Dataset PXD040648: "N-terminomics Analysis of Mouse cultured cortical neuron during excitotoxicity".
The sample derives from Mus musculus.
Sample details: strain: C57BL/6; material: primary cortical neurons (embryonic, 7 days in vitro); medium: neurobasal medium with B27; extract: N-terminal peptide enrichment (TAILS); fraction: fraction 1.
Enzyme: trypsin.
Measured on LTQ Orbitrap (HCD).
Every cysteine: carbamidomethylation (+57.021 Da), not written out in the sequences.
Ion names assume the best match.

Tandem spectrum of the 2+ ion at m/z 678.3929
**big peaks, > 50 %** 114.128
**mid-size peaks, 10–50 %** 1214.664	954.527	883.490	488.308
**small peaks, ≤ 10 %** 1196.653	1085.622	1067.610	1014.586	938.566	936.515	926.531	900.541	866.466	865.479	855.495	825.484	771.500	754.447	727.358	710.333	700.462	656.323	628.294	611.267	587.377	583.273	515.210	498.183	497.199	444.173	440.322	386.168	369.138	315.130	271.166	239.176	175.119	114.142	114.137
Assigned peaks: 488.31 = y4; 587.38 = y5; 700.46 = y6; 771.50 = y7; 900.54 = y8; 1014.59 = y9; 1085.62 = y10; 1214.66 = y11; 271.17 = b2; 656.32 = b6; 1067.61 = y10-18; 1196.65 = y11-18; 114.13 = a1; 315.13 = internal EAN; 386.17 = internal ANEA; 440.32 = internal ALVK(me2); 444.17 = internal EANE
Call: (me2)-IEANEALVK(me2)ALE - 0.90
Modified residues: dimethylation on the N-terminus and dimethylation on K9
Explained intensity: 68%
Species: Mus musculus
Residues the ladder does not order: K9-E12